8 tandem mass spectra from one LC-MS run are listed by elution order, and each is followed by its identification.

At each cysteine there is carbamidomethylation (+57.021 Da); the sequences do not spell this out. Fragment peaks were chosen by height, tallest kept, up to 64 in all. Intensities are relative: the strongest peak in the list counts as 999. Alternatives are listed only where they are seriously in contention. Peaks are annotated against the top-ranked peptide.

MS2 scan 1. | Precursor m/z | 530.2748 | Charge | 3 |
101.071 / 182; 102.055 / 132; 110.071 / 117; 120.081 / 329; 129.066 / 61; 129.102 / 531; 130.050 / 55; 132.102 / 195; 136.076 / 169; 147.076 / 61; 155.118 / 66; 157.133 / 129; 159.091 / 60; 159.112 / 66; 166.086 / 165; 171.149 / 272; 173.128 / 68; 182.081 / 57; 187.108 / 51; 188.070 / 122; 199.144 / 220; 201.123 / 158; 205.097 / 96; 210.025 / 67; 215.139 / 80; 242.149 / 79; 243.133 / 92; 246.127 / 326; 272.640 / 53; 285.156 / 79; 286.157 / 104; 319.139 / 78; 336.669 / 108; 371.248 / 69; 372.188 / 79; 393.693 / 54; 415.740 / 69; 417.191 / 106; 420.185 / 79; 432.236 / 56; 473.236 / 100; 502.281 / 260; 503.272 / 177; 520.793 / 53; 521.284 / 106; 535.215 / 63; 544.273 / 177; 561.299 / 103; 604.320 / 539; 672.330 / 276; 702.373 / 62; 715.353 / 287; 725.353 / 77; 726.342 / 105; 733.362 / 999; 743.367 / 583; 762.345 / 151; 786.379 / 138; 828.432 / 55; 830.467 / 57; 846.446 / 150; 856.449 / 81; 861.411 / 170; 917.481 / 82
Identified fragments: 205.10: y1; 432.24: y3; 503.27: y4; 604.32: y5; 733.36: y6; 846.45: y7; 917.48: y8; 473.24: b4; 544.27: b5; 272.64: b5(2+); 672.33: b6; 336.67: b6(2+); 743.37: b7; 372.19: b7(2+); 856.45: b8; 715.35: y6-18; 828.43: y7-18; 725.35: b7-18; 726.34: b7-17; 215.14: int(IE-28); 243.13: int(IE); 101.07: immonium Q; 102.06: immonium E; 159.09: immonium W
Interpretation: KTNEAQAIETARAW
Probability: 0.99
Other contenders: none close
Modified residues: none | Matched intensity: 47% | Bonds covered: 9 of 13 | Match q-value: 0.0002

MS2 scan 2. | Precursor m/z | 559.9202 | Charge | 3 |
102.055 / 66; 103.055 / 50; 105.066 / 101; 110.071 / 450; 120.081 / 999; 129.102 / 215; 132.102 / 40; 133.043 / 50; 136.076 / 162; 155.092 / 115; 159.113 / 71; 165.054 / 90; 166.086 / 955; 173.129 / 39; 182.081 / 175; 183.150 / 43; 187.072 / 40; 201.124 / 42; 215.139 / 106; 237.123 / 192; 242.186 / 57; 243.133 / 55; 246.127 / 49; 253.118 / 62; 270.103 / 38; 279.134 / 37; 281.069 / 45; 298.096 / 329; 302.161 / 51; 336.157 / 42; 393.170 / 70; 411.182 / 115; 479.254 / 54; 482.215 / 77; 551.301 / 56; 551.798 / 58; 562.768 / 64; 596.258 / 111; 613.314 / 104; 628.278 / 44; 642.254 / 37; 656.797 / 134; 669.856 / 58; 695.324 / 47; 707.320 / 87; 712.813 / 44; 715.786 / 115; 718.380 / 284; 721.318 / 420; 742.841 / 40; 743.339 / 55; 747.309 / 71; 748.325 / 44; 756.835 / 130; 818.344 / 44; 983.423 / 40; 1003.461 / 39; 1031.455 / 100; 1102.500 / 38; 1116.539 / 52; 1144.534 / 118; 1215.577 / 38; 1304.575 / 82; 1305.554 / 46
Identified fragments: 166.09: y1; 237.12: y2; 983.42: y9; 298.10: b2; 411.18: b3; 482.22: b4; 596.26: b5; 695.32: b6; 562.77: b10(2+); 656.80: b12(2+); 721.32: b13(2+); 756.84: b14(2+); 393.17: b3-18; 748.33: b14-17(2+); 270.10: a2; 187.07: int(GE); 102.06: immonium E; 110.07: immonium H; 120.08: immonium F; 133.04: immonium C(cam)
Interpretation: HCIANVGSREMGEAF
Probability: 0.99
Other contenders: none close
Modified residues: only the fixed ones | Matched intensity: 57% | Bonds covered: 9 of 14 | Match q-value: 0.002

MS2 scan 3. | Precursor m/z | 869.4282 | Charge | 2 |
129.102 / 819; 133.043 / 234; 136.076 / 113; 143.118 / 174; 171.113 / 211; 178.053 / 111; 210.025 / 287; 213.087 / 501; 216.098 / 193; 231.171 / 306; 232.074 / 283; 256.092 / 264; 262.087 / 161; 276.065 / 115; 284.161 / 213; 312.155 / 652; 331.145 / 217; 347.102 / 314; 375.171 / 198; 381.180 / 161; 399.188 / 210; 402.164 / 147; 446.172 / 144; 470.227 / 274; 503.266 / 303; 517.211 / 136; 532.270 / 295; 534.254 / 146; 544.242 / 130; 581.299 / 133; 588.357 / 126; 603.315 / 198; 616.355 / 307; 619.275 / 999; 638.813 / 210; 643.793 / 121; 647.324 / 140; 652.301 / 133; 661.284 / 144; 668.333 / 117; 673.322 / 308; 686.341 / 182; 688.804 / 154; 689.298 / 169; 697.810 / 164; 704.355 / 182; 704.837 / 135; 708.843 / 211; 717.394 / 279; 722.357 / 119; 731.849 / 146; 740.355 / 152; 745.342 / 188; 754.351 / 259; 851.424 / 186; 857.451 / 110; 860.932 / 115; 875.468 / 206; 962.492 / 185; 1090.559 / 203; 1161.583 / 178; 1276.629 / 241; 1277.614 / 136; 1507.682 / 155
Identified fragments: 231.17: y2; 503.27: b4; 616.36: b5; 717.39: b6; 875.47: b8; 962.49: b9; 1090.56: b10; 1161.58: b11; 581.30: b11(2+); 1276.63: b12; 638.81: b12(2+); 1507.68: b14; 754.35: b14(2+); 857.45: b8-18; 745.34: b14-18(2+); 588.36: a5; 860.93: precursor-17(2+); 331.15: int(CAV); 347.10: int(ADC); 375.17: int(NM[+15.9949]I); 402.16: int(SQAD); 446.17: int(DCAV); 133.04: immonium C(cam)
Interpretation: IKNM[+15.9949]ITGTSQADCAVL
Probability: 0.98
Other contenders: none close
Modified residues: oxidation on M4 | Matched intensity: 33% | Bonds covered: 9 of 15 | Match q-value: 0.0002

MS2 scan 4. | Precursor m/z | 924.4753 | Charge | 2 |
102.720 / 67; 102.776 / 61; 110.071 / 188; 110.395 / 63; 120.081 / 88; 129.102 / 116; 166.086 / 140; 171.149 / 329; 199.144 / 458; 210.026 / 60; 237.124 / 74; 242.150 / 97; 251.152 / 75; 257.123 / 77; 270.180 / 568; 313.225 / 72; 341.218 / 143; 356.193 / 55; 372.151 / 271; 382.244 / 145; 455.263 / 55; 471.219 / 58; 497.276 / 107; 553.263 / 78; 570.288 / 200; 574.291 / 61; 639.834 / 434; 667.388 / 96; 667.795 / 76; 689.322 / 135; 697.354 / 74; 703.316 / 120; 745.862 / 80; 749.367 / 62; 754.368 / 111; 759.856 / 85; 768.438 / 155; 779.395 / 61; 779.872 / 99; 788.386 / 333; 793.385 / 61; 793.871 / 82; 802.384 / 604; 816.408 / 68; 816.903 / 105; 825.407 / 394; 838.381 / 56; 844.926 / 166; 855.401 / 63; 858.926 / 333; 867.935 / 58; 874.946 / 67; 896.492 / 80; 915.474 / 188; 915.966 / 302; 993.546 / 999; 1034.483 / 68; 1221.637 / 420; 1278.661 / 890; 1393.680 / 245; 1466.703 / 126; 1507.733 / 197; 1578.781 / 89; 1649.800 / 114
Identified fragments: 382.24: y3; 667.39: y5; 768.44: y6; 896.49: y7; 993.55: y8; 497.28: y8(2+); 1221.64: y10; 1278.66: y11; 639.83: y11(2+); 1393.68: y12; 697.35: y12(2+); 1507.73: y13; 754.37: y13(2+); 1649.80: y15; 825.41: y15(2+); 874.95: y16(2+); 199.14: b2; 270.18: b3; 341.22: b4; 455.26: b5; 570.29: b6; 855.40: b9; 1466.70: b14; 802.38: b15(2+); 858.93: b16(2+); 745.86: y13-17(2+); 816.41: y15-18(2+); 553.26: b6-17; 838.38: b9-17; 793.39: b15-18(2+); 793.87: b15-17(2+); 171.15: a2; 313.23: a4; 915.47: precursor-18(2+); 915.97: precursor-17(2+); 242.15: int(VAA); 251.15: int(HL); 257.12: int(AAN); 356.19: int(VAAN); 372.15: int(AAND); 749.37: int(PQTREH); 110.07: immonium H; 816.90: y15-18(2+)+i
Interpretation: VVAANDGPMPQTREHLL
Probability: 0.99
Other contenders: none close
Modified residues: none | Matched intensity: 82% | Bonds covered: 14 of 16 | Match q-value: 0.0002

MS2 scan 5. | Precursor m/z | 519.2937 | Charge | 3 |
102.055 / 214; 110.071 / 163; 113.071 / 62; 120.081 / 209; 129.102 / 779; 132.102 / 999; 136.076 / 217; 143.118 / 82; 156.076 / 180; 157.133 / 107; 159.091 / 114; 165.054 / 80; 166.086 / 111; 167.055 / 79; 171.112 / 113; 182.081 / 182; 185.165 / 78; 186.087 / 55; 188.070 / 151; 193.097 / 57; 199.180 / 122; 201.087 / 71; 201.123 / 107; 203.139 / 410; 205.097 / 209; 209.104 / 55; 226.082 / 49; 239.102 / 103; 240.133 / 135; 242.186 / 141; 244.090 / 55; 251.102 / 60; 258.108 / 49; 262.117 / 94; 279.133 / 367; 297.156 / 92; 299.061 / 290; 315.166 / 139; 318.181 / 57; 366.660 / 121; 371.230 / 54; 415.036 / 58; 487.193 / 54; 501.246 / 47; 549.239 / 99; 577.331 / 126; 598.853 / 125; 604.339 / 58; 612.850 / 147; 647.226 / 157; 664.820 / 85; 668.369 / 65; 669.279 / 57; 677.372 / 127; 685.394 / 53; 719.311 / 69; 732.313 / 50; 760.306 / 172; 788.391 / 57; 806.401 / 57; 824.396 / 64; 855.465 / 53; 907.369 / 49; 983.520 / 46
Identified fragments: 132.10: y1; 203.14: y2; 242.19: b2; 371.23: b3; 577.33: b10(2+); 612.85: b11(2+); 677.37: b12(2+); 604.34: b11-17(2+); 668.37: b12-18(2+); 102.06: immonium E
Interpretation: IKEQKLGLENAEAL
Probability: 0.90
Other contenders: none close
Modified residues: none | Matched intensity: 27% | Bonds covered: 6 of 13 | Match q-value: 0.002

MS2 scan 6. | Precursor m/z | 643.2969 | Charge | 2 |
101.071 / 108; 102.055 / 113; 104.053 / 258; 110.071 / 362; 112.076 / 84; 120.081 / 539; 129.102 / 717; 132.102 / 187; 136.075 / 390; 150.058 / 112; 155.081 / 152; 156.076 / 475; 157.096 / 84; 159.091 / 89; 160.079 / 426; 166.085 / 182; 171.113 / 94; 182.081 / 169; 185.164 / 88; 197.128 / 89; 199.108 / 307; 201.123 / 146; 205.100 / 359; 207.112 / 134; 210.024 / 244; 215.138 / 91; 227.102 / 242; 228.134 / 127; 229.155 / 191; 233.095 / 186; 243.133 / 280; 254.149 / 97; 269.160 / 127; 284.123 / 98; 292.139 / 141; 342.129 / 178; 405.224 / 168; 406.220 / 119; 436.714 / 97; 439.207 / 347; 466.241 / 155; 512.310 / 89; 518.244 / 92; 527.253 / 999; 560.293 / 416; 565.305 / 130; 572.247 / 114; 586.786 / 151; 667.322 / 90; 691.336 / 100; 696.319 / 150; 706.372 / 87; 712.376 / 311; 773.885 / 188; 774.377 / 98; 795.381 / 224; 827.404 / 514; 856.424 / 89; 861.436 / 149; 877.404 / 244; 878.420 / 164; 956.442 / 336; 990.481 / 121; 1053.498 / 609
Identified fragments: 182.08: y1; 466.24: y3; 565.31: y4; 712.38: y5; 827.40: y6; 956.44: y7; 1053.50: y8; 527.25: y8(2+); 233.10: b2; 518.24: y8-18(2+); 205.10: a2; 342.13: int(PED); 101.07: immonium Q; 102.06: immonium E; 104.05: immonium M; 120.08: immonium F; 136.08: immonium Y
Interpretation: MTPEDFVQRY
Probability: 0.99
Other contenders: none close
Modified residues: none | Matched intensity: 39% | Bonds covered: 7 of 9 | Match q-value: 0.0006

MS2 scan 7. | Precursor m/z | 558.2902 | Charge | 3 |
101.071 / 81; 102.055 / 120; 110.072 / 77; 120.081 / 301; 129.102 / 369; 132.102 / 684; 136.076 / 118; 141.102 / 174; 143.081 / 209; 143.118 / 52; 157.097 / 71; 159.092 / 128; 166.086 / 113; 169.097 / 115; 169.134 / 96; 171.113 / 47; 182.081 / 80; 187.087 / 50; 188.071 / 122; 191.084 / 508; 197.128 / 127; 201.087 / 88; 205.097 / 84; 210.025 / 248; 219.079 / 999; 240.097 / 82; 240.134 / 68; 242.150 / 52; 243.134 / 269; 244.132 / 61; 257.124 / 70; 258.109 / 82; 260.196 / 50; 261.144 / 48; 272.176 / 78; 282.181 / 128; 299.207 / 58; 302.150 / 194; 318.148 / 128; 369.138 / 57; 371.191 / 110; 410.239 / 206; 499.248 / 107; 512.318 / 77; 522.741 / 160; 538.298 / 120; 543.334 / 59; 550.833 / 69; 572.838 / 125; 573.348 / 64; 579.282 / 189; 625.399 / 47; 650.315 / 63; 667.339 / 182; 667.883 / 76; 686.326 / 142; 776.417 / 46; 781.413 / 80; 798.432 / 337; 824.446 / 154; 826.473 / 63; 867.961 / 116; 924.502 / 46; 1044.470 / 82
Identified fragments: 132.10: y1; 1044.47: b10; 522.74: b10(2+); 579.28: b11(2+); 686.33: b13(2+); 240.13: b3-17; 120.08: b3-18(2+); 102.06: immonium E; 110.07: immonium H; 136.08: immonium Y
Interpretation: AKGHYTEGAELVDAVL
Probability: 0.90
Other contenders: none close
Modified residues: none | Matched intensity: 21% | Bonds covered: 4 of 15 | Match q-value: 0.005

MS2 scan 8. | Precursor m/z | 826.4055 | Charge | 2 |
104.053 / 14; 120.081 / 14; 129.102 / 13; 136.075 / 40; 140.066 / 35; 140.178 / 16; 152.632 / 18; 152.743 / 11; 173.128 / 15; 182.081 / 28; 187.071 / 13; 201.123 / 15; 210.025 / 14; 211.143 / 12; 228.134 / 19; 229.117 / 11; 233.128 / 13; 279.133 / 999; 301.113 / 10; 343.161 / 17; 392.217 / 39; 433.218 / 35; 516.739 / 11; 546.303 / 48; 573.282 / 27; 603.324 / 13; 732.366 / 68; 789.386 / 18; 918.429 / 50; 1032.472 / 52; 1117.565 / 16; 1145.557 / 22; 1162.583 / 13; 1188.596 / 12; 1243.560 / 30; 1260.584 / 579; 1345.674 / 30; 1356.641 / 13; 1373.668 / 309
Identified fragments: 182.08: y1; 279.13: y2; 392.22: y3; 433.22: b3; 546.30: b4; 603.32: b5; 732.37: b6; 789.39: b7; 918.43: b8; 1032.47: b9; 516.74: b9(2+); 1145.56: b10; 573.28: b10(2+); 1260.58: b11; 1373.67: b12; 1243.56: b11-17; 1356.64: b12-17; 1117.57: a10; 1345.67: a12; 187.07: int(GE); 201.12: int(LD-28); 211.14: int(LP); 228.13: int(NL); 229.12: int(LD); 301.11: int(GEN); 343.16: int(NLD); 120.08: immonium F; 136.08: immonium Y
Interpretation: RFEIGEGENLDLPY
Probability: 0.90
Other contenders: none close
Modified residues: none | Matched intensity: 94% | Bonds covered: 11 of 13 | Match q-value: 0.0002

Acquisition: Sample: Homo sapiens. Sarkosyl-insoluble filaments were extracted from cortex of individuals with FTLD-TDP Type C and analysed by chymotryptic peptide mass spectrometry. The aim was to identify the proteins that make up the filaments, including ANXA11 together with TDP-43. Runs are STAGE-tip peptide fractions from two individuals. Experimental condition: material: prefrontal cortex, sarkosyl-insoluble filament extract; clinical group: FTLD-TDP type C; extract: sarkosyl-insoluble, chymotrypsin digest; fraction: 2. Digestion enzyme: chymotrypsin. Peptides were fragmented with HCD and the spectra were recorded on Q Exactive Plus.